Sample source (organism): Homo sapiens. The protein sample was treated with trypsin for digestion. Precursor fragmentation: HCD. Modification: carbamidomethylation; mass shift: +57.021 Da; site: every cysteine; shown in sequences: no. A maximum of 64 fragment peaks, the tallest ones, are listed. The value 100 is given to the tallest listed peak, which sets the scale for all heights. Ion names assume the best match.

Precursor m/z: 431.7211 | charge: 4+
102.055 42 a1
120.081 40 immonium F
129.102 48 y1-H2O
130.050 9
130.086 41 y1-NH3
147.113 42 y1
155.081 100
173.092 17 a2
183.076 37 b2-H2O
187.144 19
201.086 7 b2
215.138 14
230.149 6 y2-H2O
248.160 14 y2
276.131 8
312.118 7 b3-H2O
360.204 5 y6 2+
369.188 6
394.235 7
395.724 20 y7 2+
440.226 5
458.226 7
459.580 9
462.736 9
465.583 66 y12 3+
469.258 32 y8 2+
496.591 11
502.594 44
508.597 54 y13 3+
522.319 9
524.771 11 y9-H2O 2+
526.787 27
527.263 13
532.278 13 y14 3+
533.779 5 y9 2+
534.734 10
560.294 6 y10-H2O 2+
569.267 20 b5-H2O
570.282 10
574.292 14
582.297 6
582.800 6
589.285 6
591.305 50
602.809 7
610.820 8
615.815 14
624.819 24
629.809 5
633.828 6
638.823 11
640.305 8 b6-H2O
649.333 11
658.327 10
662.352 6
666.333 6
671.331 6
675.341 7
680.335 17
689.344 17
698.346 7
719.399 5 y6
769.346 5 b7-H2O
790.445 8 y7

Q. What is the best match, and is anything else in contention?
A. EAETRAEFAERSVTK
Est. probability: 0.99

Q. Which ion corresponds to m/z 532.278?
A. m/z 532.278, ion y14 3+, the last 14 residues (AETRAEFAERSVTK), charge 3+.

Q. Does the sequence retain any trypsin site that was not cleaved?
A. missed=2; after R5 and R11.

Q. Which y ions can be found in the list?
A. y1, y2, y6, y7, y8, y9, y12, y13 and y14.